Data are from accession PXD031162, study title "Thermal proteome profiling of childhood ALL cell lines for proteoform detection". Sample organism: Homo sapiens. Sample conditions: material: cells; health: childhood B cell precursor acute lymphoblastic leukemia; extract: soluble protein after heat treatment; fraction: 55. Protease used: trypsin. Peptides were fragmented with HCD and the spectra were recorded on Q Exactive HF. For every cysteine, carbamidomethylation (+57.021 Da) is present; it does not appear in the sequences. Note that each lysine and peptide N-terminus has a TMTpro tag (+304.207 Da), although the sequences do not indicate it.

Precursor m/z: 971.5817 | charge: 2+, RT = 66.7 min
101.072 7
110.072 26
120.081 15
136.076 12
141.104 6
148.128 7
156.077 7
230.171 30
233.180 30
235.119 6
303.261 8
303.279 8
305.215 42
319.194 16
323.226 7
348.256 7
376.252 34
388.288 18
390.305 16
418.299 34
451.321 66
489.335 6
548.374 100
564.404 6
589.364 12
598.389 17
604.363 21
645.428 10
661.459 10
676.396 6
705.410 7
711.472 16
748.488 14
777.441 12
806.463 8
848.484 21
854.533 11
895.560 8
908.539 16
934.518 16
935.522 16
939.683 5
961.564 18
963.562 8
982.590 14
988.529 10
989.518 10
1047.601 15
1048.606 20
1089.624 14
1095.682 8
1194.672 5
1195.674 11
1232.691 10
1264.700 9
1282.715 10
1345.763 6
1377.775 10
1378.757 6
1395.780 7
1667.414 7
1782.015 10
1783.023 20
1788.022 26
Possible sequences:
1. AIDTTQLFSLPK [99%]
Formula: C77[13C]14H150N16[15N]4O25 | Calculated mass: 1941.1432 Da | Error: +2.9 ppm | Intensity explained: 40% | Bond coverage: 11 of 11 | Measured neutral mass: 1941.149 Da
Fragment ions:
y2 548.37
y1 451.32
whole tag 305.22
b1 376.25
b3 604.36
b6 isotope 935.52
b6 934.52
imm(F) 120.08
b7 1047.60
y4 748.49
y3 661.46
b5 806.46
y5 895.56
imm(Q) 101.07
a1 348.26
b4 705.41
b2 489.34
b8 1194.67